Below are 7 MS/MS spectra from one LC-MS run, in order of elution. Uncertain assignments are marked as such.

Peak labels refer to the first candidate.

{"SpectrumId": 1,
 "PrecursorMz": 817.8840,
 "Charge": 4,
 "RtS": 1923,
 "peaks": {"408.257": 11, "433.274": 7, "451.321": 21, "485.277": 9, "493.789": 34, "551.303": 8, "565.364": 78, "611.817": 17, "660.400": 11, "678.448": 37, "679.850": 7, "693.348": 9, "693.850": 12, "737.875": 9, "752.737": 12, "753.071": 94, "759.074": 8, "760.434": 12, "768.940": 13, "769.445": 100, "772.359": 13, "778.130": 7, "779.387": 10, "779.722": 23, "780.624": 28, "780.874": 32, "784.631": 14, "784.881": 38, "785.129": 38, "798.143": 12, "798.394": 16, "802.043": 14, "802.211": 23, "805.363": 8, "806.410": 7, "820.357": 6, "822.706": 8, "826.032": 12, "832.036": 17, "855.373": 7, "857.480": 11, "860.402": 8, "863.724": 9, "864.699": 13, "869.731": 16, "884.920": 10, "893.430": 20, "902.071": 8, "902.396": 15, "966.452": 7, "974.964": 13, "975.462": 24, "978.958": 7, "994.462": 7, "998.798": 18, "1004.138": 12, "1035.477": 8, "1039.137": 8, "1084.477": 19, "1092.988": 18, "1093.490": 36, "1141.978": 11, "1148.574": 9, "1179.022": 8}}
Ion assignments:
- 408.257: y4++
- 433.274: b1+
- 451.321: y1+
- 485.277: y6-NH3++
- 493.789: y6++
- 551.303: y7++
- 565.364: y2+
- 611.817: b8-H3PO4++
- 660.400: b3+
- 678.448: y3+
- 693.348: b9-H3PO4++
- 693.850: b9-H3PO4++ isotope
- 779.387: y11++
- 857.480: b5-H3PO4+
- 884.920: y13-NH3++
- 893.430: y13++
- 966.452: y14-NH3++
- 974.964: y14++
- 975.462: y14++ isotope
- 1035.477: b15-H3PO4++
- 1092.988: b16-H3PO4++
- 1093.490: b16-H3PO4++ isotope
- 1141.978: b16++
ID: (tmtpro)-QNIQS(ph)NNHYNNNNNNN(deam)GNHINK(tmtpro)
Confidence in the match: 0.85
Precursor error: +0.5 ppm
Stretches of unproven order: N2-I3, Q4-H8, G17-N18

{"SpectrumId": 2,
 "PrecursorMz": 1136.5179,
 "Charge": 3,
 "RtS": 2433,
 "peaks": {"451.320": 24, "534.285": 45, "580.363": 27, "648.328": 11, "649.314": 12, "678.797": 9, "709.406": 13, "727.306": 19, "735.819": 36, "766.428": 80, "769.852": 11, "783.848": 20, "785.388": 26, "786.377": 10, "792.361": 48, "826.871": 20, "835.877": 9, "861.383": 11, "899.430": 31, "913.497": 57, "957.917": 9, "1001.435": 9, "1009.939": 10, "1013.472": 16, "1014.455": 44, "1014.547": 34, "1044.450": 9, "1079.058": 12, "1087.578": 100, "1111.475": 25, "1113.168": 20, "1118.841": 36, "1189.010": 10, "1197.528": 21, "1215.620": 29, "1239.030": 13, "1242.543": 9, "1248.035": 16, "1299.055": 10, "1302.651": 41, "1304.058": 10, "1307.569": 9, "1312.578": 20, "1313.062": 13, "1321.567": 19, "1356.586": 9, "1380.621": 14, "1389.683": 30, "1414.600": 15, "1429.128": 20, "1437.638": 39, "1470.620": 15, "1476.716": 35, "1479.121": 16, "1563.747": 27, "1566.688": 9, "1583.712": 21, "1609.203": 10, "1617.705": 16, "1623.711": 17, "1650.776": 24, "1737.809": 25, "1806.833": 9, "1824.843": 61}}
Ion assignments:
- 451.320: y1+
- 534.285: b2+
- 580.363: y2+
- 648.328: b3+
- 678.797: b9++
- 709.406: y3+
- 727.306: b10-NH3++
- 735.819: b10++
- 766.428: y4+
- 783.848: b11-NH3++
- 785.388: b4+
- 792.361: b11++
- 826.871: b12-H2O++
- 835.877: b12++
- 899.430: b5+
- 913.497: y5+
- 957.917: b15-NH3++
- 1001.435: b16-NH3++
- 1009.939: b16++
- 1014.455: b6+
- 1014.547: y6+
- 1044.450: b17-H2O++
- 1111.475: b7-NH3+
- 1215.620: y8+
- 1239.030: b21-H2O++
- 1242.543: b8+
- 1248.035: b21++
- 1302.651: y9+
- 1313.062: b22-NH3++
- 1321.567: b22++
- 1356.586: b9+
- 1380.621: y23++
- 1389.683: y10+
- 1414.600: b24++
- 1429.128: y24-NH3++
- 1437.638: y24++
- 1470.620: b10+
- 1476.716: y11+
- 1479.121: b25++
- 1563.747: y12+
- 1566.688: b11-NH3+
- 1583.712: b11+
- 1650.776: y13+
- 1737.809: y14+
- 1806.833: y15-H2O+
- 1824.843: y15+
ID: (tmtpro)-NDNHNN(deam)NNNNISSSSSSSSNTFGEEK(tmtpro)
Confidence in the match: 0.40
Next best: (tmtpro)-NDNHNNN(deam)NNNISSSSSSSSNTFGEEK(tmtpro) [0.40]; (tmtpro)-NDNHNNNN(deam)NNISSSSSSSSNTFGEEK(tmtpro) [0.10]
These differ only in where the modification sits.

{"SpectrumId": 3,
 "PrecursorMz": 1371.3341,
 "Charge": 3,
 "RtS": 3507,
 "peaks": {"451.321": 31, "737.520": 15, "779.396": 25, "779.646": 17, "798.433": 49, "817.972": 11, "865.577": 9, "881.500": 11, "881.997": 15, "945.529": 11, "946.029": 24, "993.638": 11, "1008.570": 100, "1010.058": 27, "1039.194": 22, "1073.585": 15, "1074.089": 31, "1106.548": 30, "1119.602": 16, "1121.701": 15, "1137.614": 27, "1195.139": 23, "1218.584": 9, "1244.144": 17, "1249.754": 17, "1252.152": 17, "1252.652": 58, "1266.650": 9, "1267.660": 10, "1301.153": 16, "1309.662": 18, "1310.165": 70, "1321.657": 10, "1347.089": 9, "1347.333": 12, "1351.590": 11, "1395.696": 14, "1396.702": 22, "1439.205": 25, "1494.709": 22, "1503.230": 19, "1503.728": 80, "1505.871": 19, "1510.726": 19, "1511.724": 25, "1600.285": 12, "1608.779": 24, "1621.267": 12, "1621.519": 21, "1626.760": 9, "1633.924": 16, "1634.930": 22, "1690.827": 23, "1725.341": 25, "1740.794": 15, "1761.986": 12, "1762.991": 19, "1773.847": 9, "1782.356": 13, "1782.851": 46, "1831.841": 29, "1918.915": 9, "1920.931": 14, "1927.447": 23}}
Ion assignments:
- 451.321: y1+
- 737.520: b1+
- 798.433: y4-H3PO4+
- 865.577: b2+
- 881.500: b9++
- 881.997: b9++ isotope
- 945.529: b10++
- 946.029: b10++ isotope
- 993.638: b3+
- 1008.570: y6-H3PO4+
- 1073.585: b12++
- 1074.089: b12++ isotope
- 1106.548: y6+
- 1121.701: b4+
- 1137.614: b13++
- 1249.754: b5+
- 1252.152: b15++
- 1252.652: b15++ isotope
- 1266.650: y8-H3PO4+
- 1267.660: y8-H3PO4+ isotope
- 1301.153: b16-NH3++
- 1309.662: b16++
- 1310.165: b16++ isotope
- 1395.696: y9-H3PO4+
- 1396.702: y9-H3PO4+ isotope
- 1494.709: b19-NH3++
- 1503.230: b19++
- 1503.728: b19++ isotope
- 1505.871: b7+
- 1510.726: y10-H3PO4+
- 1511.724: y10-H3PO4+ isotope
- 1633.924: b8+
- 1634.930: b8+ isotope
- 1761.986: b9+
- 1762.991: b9+ isotope
ID: (tmtpro)-K(tmtpro)QQQQQQQQQQQQNDDEEEPIYS(ph)DK(tmtpro) via the M+1 peak
Confidence in the match: 0.99
Stretches of unproven order: N14-D15, P20-D24

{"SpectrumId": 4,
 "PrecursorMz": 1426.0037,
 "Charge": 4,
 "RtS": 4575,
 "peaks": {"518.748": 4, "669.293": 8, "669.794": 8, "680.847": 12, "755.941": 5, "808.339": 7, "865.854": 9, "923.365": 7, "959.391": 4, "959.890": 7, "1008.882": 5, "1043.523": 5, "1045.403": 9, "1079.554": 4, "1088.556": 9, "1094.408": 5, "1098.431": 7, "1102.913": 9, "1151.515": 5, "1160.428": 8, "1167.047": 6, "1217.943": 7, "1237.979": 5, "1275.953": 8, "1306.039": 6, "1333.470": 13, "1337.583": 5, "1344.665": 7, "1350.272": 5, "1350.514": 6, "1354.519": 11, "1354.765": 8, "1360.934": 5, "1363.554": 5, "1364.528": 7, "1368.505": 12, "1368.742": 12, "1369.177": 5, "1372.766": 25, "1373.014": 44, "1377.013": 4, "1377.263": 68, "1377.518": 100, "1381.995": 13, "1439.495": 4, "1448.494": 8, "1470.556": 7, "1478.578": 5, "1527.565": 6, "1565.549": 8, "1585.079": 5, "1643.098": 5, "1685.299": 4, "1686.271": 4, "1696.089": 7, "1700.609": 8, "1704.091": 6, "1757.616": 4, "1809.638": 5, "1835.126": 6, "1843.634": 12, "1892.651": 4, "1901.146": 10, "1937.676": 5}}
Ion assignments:
- 518.748: b6++
- 669.293: b9++
- 669.794: b9++ isotope
- 680.847: y8-H3PO4++
- 808.339: b11++
- 865.854: b12++
- 923.365: b13++
- 959.391: y12-H3PO4++
- 959.890: y12-H3PO4++ isotope
- 1045.403: b15++
- 1094.408: b16-NH3++
- 1098.431: y14-H3PO4++
- 1102.913: b16++
- 1151.515: b7+
- 1160.428: b17++
- 1217.943: b18++
- 1337.583: b9+
- 1354.519: y18-H3PO4++
- 1439.495: b22-NH3++
- 1704.091: b26++
ID: (tmtpro)-HNNNHDDADYDDDEDDDDDDDDAYYDYDDC(cam)S(ph)DYS(ph)NDEYRK(tmtpro) via the M+1 peak
Confidence in the match: 0.60
Next best: (tmtpro)-HNNNHDDADYDDDEDDDDDDDDAYYDYDDC(cam)S(ph)DYSNDEY(ph)RK(tmtpro) via the M+1 peak [0.05]; (tmtpro)-HNNNHDDADYDDDEDDDDDDDDAYYDYDDC(cam)SDYS(ph)NDEY(ph)RK(tmtpro) via the M+1 peak [0.05]; (tmtpro)-HNNNHDDADYDDDEDDDDDDDDAYYDYDDC(cam)S(ph)DY(ph)SNDEYRK(tmtpro) via the M+1 peak [0.05]
These differ only in where the modification sits.

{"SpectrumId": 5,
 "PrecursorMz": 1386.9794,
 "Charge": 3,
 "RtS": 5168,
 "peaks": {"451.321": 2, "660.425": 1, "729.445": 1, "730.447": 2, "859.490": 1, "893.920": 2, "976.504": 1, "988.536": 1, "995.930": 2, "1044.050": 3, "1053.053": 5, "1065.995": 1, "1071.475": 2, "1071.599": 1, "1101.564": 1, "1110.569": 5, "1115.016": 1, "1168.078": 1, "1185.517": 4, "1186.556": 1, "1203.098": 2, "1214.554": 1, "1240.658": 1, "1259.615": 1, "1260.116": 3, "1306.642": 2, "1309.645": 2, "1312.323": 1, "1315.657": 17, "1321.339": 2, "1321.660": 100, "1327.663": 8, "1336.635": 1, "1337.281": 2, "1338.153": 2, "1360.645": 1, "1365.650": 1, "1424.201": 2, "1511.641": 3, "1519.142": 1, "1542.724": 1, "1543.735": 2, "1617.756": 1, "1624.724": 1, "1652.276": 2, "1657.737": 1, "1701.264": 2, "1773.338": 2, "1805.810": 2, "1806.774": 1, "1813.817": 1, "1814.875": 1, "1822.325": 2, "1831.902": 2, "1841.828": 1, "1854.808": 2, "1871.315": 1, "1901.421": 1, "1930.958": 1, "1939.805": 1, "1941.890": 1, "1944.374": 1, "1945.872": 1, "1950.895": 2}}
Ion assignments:
- 451.321: y1+
- 660.425: b3+
- 729.445: b4-H3PO4+
- 730.447: y6++
- 859.490: y8++
- 988.536: y10++
- 1044.050: y11-H2O++
- 1053.053: y11++
- 1101.564: y12-H2O++
- 1110.569: y12++
- 1168.078: y13++
- 1186.556: a7+
- 1214.554: b7+
- 1260.116: y15-H3PO4++
- 1365.650: y16++
- 1424.201: y18-H3PO4++
- 1542.724: b10+
- 1543.735: b10+ isotope
- 1617.756: y21-H3PO4++
- 1657.737: b11+
- 1701.264: y22-H3PO4++
- 1805.810: b24-H3PO4++
- 1822.325: y24-H3PO4++
- 1841.828: b13-H3PO4+
- 1854.808: b24++
- 1871.315: y24++
- 1939.805: b13+
ID: (tmtpro)-IIES(ph)EEETNIN(deam)S(ph)DDEEEEEEYQRK(tmtpro)K(tmtpro)
Confidence in the match: 0.65
Next best: (tmtpro)-IIES(ph)EEETN(deam)INS(ph)DDEEEEEEYQRK(tmtpro)K(tmtpro) [0.20]

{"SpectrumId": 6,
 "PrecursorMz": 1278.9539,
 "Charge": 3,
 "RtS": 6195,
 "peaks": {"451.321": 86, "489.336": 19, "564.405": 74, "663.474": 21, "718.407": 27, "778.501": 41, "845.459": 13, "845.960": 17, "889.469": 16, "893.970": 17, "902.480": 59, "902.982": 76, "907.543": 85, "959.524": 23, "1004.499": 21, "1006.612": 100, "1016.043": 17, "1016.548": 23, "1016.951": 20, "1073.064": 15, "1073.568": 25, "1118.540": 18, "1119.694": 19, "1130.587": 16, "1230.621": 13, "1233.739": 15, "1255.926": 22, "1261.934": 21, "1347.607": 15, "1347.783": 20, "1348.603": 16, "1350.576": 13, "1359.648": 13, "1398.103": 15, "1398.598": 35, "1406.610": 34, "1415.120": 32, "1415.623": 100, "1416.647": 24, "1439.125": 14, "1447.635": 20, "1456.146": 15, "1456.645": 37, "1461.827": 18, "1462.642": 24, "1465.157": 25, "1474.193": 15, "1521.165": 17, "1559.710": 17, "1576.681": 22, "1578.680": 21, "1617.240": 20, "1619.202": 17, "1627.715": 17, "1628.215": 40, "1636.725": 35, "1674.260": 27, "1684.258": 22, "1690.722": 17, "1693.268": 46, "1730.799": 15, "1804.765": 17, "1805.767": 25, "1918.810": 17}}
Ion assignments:
- 451.321: y1+
- 489.336: b2+
- 564.405: y2+
- 663.474: y3+
- 718.407: b4+
- 778.501: y4+
- 845.459: y12++
- 845.960: y12++ isotope
- 889.469: b6+
- 893.970: y13-NH3++
- 902.480: y13++
- 902.982: y13++ isotope
- 907.543: y5+
- 1004.499: b7+
- 1006.612: y6+
- 1016.043: y15++
- 1016.548: y15++ isotope
- 1073.064: y16++
- 1073.568: y16++ isotope
- 1118.540: b8+
- 1119.694: y7+
- 1233.739: y8+
- 1347.607: b10+
- 1347.783: y9+
- 1348.603: b10+ isotope
- 1461.827: y10+
- 1462.642: b11+
- 1576.681: b12+
- 1690.722: b13+
- 1804.765: b14+
- 1805.767: b14+ isotope
- 1918.810: b15+
ID: (tmtpro)-AINDGNDNDNN(deam)NNNNINNNNNNIVEDVLK(tmtpro)
Confidence in the match: 0.50
Next best: (tmtpro)-AINDGNDNDN(deam)NNNNNINNNNNNIVEDVLK(tmtpro) [0.40]; (tmtpro)-AINDGNDNDNNN(deam)NNNINNNNNNIVEDVLK(tmtpro) [0.05]
These differ only in where the modification sits.

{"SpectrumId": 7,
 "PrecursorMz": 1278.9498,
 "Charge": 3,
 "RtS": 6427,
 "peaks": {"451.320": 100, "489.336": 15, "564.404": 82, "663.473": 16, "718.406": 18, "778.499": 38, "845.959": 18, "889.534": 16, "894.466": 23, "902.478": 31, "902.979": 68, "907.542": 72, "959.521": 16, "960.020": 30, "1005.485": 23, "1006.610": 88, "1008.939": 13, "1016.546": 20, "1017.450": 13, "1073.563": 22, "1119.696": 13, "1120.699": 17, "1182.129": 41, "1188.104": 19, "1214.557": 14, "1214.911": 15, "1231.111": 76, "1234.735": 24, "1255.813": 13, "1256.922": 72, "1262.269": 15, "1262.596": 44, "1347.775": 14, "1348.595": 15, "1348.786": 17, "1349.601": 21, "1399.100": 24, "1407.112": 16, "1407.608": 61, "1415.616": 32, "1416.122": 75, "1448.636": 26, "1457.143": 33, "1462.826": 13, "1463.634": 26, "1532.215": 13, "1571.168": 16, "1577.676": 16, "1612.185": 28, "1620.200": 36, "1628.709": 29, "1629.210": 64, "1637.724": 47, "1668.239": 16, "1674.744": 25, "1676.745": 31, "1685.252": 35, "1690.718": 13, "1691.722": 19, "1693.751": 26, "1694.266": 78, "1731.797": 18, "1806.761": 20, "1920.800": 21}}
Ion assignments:
- 451.320: y1+
- 489.336: b2+
- 564.404: y2+
- 663.473: y3+
- 718.406: b4+
- 778.499: y4+
- 889.534: y5-H2O+
- 902.478: y13++
- 907.542: y5+
- 1005.485: b7+
- 1006.610: y6+
- 1119.696: y7+
- 1120.699: y7+ isotope
- 1347.775: y9+
- 1348.595: b10+
- 1348.786: y9+ isotope
- 1349.601: b10+ isotope
- 1690.718: b13+
- 1691.722: b13+ isotope
ID: (tmtpro)-AINDGN(deam)DNDNNNNNNINNNNNNIVEDVLK(tmtpro)
Confidence in the match: 0.75
Next best: (tmtpro)-AINDGNDNDN(deam)NNNNNINNNNNNIVEDVLK(tmtpro) [0.05]
These differ only in where the modification sits.

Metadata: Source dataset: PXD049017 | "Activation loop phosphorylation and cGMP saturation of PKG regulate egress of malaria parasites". Taxonomy: Plasmodium falciparum 3D7. The study examines how stimulation loop phosphorylation (T695) and cGMP binding regulate the Plasmodium falciparum cGMP-dependent protein kinase PKG during egress. Schizonts from a PKG-GFP control line and rapamycin-treated T695A and T695E mutant lines were synchronised with compound 2, released for 15 minutes, and profiled by TMTpro 18-plex phosphoproteomics. All conditions are mixed in each run. Sample conditions: strain: 3D7; material: schizonts; treatment: compound 2 for 2 h then washout for 15 min; extract: phosphopeptides (SMOAC TiO2 and Fe-NTA), high pH reversed-phase fraction; tmt mix: PKG-GFP control, pkg T695A and pkg T695E lines (rapamycin treated), 3 biological x 2 technical replicates; fraction: 4. The protease used was trypsin. Instrument: Orbitrap Eclipse; fragmentation: CID.